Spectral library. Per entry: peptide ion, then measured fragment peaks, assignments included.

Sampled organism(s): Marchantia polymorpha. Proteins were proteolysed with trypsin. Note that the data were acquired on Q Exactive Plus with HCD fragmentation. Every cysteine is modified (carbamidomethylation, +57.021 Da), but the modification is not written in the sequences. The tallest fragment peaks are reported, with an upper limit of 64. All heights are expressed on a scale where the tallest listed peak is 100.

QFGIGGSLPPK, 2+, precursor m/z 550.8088
<pre>
- 101.0709 6.0 [a1]
- 102.0552 14.2
- 104.0532 4.8
- 110.0713 6.4
- 115.0863 6.2
- 120.0807 27.8 [imm. F]
- 129.0660 4.6
- 129.1020 27.8 [y1-H2O]
- 130.0861 17.7 [y1-NH3]
- 133.0849 4.6
- 136.0753 29.3
- 143.1175 27.5 [internal-GI-CO]
- 147.1126 18.0 [y1]
- 169.0972 4.7
- 171.1120 5.8 [internal-GI]
- 173.0915 4.6
- 173.1285 6.0
- 175.1189 19.8
- 180.1011 26.4
- 185.1637 6.3
- 201.0862 7.9
- 213.1595 6.5
- 215.1390 5.6
- 225.0428 4.5
- 230.1284 10.0
- 231.1122 18.2
- 239.0935 21.4
- 240.1329 4.4
- 244.1647 24.1 [y2]
- 248.1381 22.3 [a2]
- 258.1231 5.6 [b2-H2O]
- 259.1076 11.4 [b2-NH3]
- 261.1267 6.3
- 275.2060 5.8
- 276.1324 8.9 [b2]
- 295.1046 4.8
- 299.0605 5.0
- 323.2064 6.5 [y3-H2O]
- 333.1543 4.7 [b3]
- 341.1761 4.5
- 341.2173 100.0 [y3]
- 369.1217 5.3
- 378.7044 5.8
- 401.2165 17.5
- 403.1978 4.6
- 428.2294 5.1 [b4-H2O]
- 429.2108 8.0 [b4-NH3]
- 435.7402 4.9
- 528.7726 4.7
- 535.3604 5.8
- 541.8020 33.1 [prec-H2O²⁺]
- 598.3546 7.2 [y6]
- 611.2922 6.6
- 629.2989 6.5 [b7-H2O]
- 655.3752 53.8 [y7]
- 664.4001 5.8
- 714.3906 4.7
- 724.3745 8.2
- 742.3848 13.5 [b8-H2O]
- 745.3875 4.5
- 793.4361 5.0
- 802.4136 8.0
- 825.4830 27.8 [y9]
- 972.5347 5.6
</pre>
How sure: 99%

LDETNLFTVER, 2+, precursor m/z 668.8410
<pre>
- 102.0552 8.2 [imm. E]
- 120.0807 10.7 [imm. F]
- 129.0655 4.5
- 129.1017 4.8
- 130.0860 4.3
- 133.0605 41.0
- 143.1173 4.6
- 147.1120 7.0
- 157.1333 4.3
- 159.0912 40.1
- 171.1119 4.1
- 175.1190 23.0 [y1]
- 183.1124 21.5
- 185.0916 6.1
- 200.1382 4.3
- 201.1231 28.7 [a2]
- 203.1014 4.3 [internal-ET-CO]
- 213.0863 7.5 [internal-ET-H2O]
- 216.0973 16.0 [internal-TN]
- 217.0811 4.7
- 226.0821 8.6
- 227.0658 13.6
- 229.1176 60.0 [b2]
- 231.0968 4.7 [internal-ET]
- 232.1403 4.1
- 244.0921 97.7
- 245.0719 11.1
- 304.1607 13.5 [y2]
- 306.1590 9.5
- 327.1283 6.8
- 328.1123 4.8 [internal-DET-H2O]
- 346.1235 8.6 [internal-DET]
- 346.1817 7.7
- 358.1601 13.2 [b3]
- 403.2285 13.1 [y3]
- 430.1722 12.0
- 440.2130 4.3
- 441.1989 6.8 [b4-H2O]
- 459.2065 5.3 [b4]
- 459.2657 14.2
- 504.2766 48.2 [y4]
- 538.2138 6.5
- 555.2397 5.5 [b5-H2O]
- 556.2222 8.5 [b5-NH3]
- 573.2509 6.8 [b5]
- 633.3291 4.7 [y5-H2O]
- 651.3450 100.0 [y5]
- 671.3455 32.4
- 672.3480 33.3
- 758.3774 39.8
- 759.3799 49.3
- 764.4277 40.8 [y6]
- 861.4433 4.8 [y7-NH3]
- 878.4713 52.1 [y7]
- 905.4446 27.8
- 906.4474 52.3
- 962.4838 4.1 [y8-NH3]
- 979.5185 50.1 [y8]
- 1090.5436 6.4 [y9-H2O]
- 1091.5277 11.4 [y9-NH3]
- 1092.5270 37.8
- 1108.5607 31.5 [y9]
- 1109.5503 9.2
- 1223.5884 28.7 [y10]
</pre>
How sure: 99%

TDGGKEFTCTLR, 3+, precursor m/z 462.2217
<pre>
- 101.0705 6.4
- 110.0712 18.6
- 120.0805 21.7 [imm. F]
- 129.0654 16.2
- 129.1019 89.3
- 130.0859 15.9
- 136.0752 35.2
- 143.1175 27.6
- 145.0966 8.1
- 147.1124 20.6
- 171.0757 32.6
- 171.1485 100.0
- 175.1184 33.6 [y1]
- 183.1485 23.9
- 186.1229 12.3 [y3-H2O²⁺]
- 189.0863 24.8 [a2]
- 199.1431 28.2
- 211.1436 7.4
- 217.0809 18.6 [b2]
- 225.0979 7.8
- 243.1439 6.2 [internal-GGK]
- 253.0924 9.5
- 288.2017 6.7 [y2]
- 310.1748 6.0
- 326.1694 15.4
- 356.2153 28.7
- 359.0270 60.0
- 362.1679 21.3
- 369.1874 6.4
- 372.1854 12.0 [internal-GGKE]
- 389.2494 14.0 [y3]
- 394.1713 8.5
- 395.8546 26.5
- 429.0872 41.6
- 430.6963 10.9
- 435.2336 16.7
- 445.1187 6.7
- 453.7421 9.4
- 488.2091 9.7
- 511.2528 11.6
- 519.2544 6.2 [y8-NH3²⁺]
- 527.7689 9.2 [y8²⁺]
- 544.7512 18.1
- 549.2810 23.2 [y4]
- 555.3226 13.7
- 575.7869 7.4 [y10-H2O²⁺]
- 584.7888 30.2 [y10²⁺]
- 591.3016 7.8
- 593.2781 51.8
- 594.2694 6.3
- 626.2689 8.2
- 633.3024 8.2 [y5-NH3]
- 635.3309 8.0
- 642.3040 18.1 [y11²⁺]
- 650.3263 24.3 [y5]
- 723.3208 39.4
- 754.3148 18.5
- 791.3551 7.7
- 797.3939 37.7 [y6]
- 860.3855 8.4
- 876.3856 8.7
- 908.4271 6.5 [y7-H2O]
- 926.4359 40.5 [y7]
- 975.4134 13.9
</pre>
How sure: 99%

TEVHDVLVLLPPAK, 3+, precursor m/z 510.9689
<pre>
- 110.0715 3.2 [imm. H]
- 120.0807 6.0
- 126.0550 2.4
- 129.1021 4.5 [y1-H2O]
- 130.0862 2.8 [y1-NH3]
- 136.0754 4.0
- 147.1124 5.9 [y1]
- 157.1331 2.9
- 169.0966 2.2 [internal-PA]
- 175.1184 3.8
- 183.1483 3.1 [internal-LP-CO]
- 185.1282 2.0
- 185.1644 5.5 [internal-VL-CO]
- 187.1074 2.6
- 187.1443 1.6
- 195.1125 2.6 [internal-PP]
- 199.1801 7.8 [internal-LL-CO]
- 201.1234 1.8 [y2-NH3]
- 203.1021 2.7 [a2]
- 206.6313 7.1 [y4²⁺]
- 211.1442 3.8 [internal-LP]
- 213.1594 4.3 [internal-VL]
- 218.1495 3.3 [y2]
- 227.1751 4.9 [internal-LL]
- 231.0973 3.3 [b2]
- 237.1339 2.3 [internal-VH]
- 253.0918 3.6 [internal-HD]
- 266.1493 4.2 [internal-PPA]
- 284.1600 13.9
- 291.6283 2.2 [b5²⁺]
- 297.1920 1.9 [y3-H2O]
- 315.2019 19.8 [y3]
- 319.1715 1.8
- 327.1650 4.0
- 341.1642 2.9 [b6²⁺]
- 352.1603 5.0 [internal-VHD]
- 375.1929 1.7
- 383.7071 3.6
- 394.2443 6.1 [y4-H2O]
- 412.2546 100.0 [y4]
- 447.2362 1.9 [b8²⁺]
- 451.2285 2.0 [internal-VHDV]
- 465.2445 2.5 [internal-HDVL]
- 467.2240 3.0 [b4]
- 490.2255 1.8
- 507.3271 2.4
- 525.3390 16.3 [y5]
- 564.3141 2.9
- 582.2501 16.2 [b5]
- 589.2948 4.4
- 638.4222 14.1 [y6]
- 653.3224 4.4 [a6]
- 658.8356 1.9
- 663.3058 2.7 [b6-H2O]
- 681.3184 25.2 [b6]
- 688.3594 2.0
- 695.3361 2.0
- 737.4886 5.8 [y7]
- 766.4078 2.3 [a7]
- 776.3885 3.0 [b7-H2O]
- 794.4023 30.3 [b7]
- 875.4616 2.1 [b8-H2O]
- 893.4698 18.4 [b8]
- 1006.5552 4.3 [b9]
</pre>
How sure: 99%

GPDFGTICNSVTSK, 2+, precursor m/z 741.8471
<pre>
- 118.5028 4.3
- 120.0808 7.8 [imm. F]
- 127.0865 37.6 [a2]
- 129.1020 10.9 [y1-H2O]
- 130.0858 6.2 [y1-NH3]
- 131.1179 4.6
- 147.1123 12.3 [y1]
- 155.0810 31.3 [b2]
- 175.1190 3.9
- 198.1228 9.5
- 213.0863 22.8 [internal-PD]
- 225.1234 3.9
- 230.1137 3.7
- 234.1441 19.6 [y2]
- 235.1073 3.9
- 242.1496 13.7
- 252.0975 6.4 [b3-H2O]
- 270.1076 100.0 [b3]
- 272.1719 5.4
- 288.2029 3.7
- 299.0615 3.9
- 327.1297 4.3
- 335.1916 33.0 [y3]
- 360.1562 5.2 [internal-PDF]
- 372.1555 4.5
- 389.1808 44.4 [y7-H2O²⁺]
- 417.1756 14.0 [b4]
- 434.2591 7.8 [y4]
- 446.2022 6.0 [a5]
- 456.1885 3.3 [b5-H2O]
- 474.1950 9.1 [b5]
- 500.2152 3.3
- 516.7839 3.5
- 521.2922 10.3 [y5]
- 539.2233 3.1
- 557.2331 10.3 [b6-H2O]
- 575.2477 5.3 [b6]
- 598.2960 3.4 [y11-H2O²⁺]
- 607.2966 3.7 [y11²⁺]
- 635.3347 12.6 [y6]
- 652.3081 3.3
- 670.3167 5.7 [b7-H2O]
- 675.8209 3.3
- 688.3274 3.7 [b7]
- 704.3309 4.6 [y13-H2O²⁺]
- 713.3321 6.2 [y13²⁺]
- 723.8427 5.0
- 724.3378 7.4
- 732.8527 32.3
- 737.3798 3.4
- 777.3563 3.0 [y7-H2O]
- 795.3644 47.4 [y7]
- 908.4478 33.9 [y8]
- 1009.4949 28.0 [y9]
- 1048.5065 13.1 [y10-H2O]
- 1066.5151 77.1 [y10]
- 1169.5532 3.3
- 1176.5780 6.0
- 1195.5679 5.0 [y11-H2O]
- 1213.5844 24.7 [y11]
- 1214.5669 6.7
- 1240.5911 6.5
- 1310.6094 4.9 [y12-H2O]
- 1328.6118 19.6 [y12]
</pre>
How sure: 99%

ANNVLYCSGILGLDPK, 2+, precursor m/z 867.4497
<pre>
- 120.0807 10.1
- 129.1022 9.3 [y1-H2O]
- 135.8472 4.9
- 136.0754 8.4 [imm. Y]
- 147.1125 6.8 [y1]
- 169.0601 7.0 [b2-NH3]
- 175.1183 5.2
- 186.0869 60.4 [b2]
- 186.1227 20.6 [internal-NV-CO]
- 214.1180 13.3 [internal-NV]
- 226.1541 8.9 [y2-H2O]
- 229.0935 10.6 [internal-NN]
- 230.0767 7.0
- 244.1649 83.6 [y2]
- 258.1442 5.0 [internal-SGI]
- 272.1346 11.9 [a3]
- 283.1032 13.0 [b3-NH3]
- 300.1293 100.0 [b3]
- 311.1337 5.1
- 327.2013 9.8 [internal-NVL]
- 328.1602 12.8 [internal-NNV]
- 337.1492 12.5
- 343.1615 4.9
- 354.1761 21.7
- 356.1556 7.1
- 359.1915 13.1 [y3]
- 371.2017 40.2 [a4]
- 382.1699 13.8 [b4-NH3]
- 399.1960 58.7 [b4]
- 418.1726 10.4 [internal-CSGI]
- 424.2164 6.8
- 450.2357 7.0
- 467.2599 14.3
- 478.2273 10.8
- 484.2845 9.4 [a5]
- 495.2544 16.1 [b5-NH3]
- 512.2811 18.8 [b5]
- 529.2965 30.8 [y5]
- 531.2575 6.9
- 581.2397 10.1
- 630.3254 5.7
- 641.2923 6.2
- 642.3838 17.3 [y6]
- 656.3591 8.6
- 658.3169 5.9 [b6-NH3]
- 666.3280 6.3
- 675.3433 6.9 [b6]
- 694.3211 14.9
- 807.3989 6.5
- 812.4867 15.7 [y8]
- 816.3904 18.5
- 864.4307 7.9
- 881.4177 5.3
- 899.5169 27.8 [y9]
- 979.4517 27.1
- 1042.5105 5.0
- 1051.5231 5.8
- 1059.5485 53.4 [y10]
- 1092.5375 23.5
- 1205.5656 4.8
- 1222.6107 84.0 [y11]
- 1334.6061 4.7
- 1335.6938 79.3 [y12]
- 1434.7662 7.5 [y13]
</pre>
How sure: 99%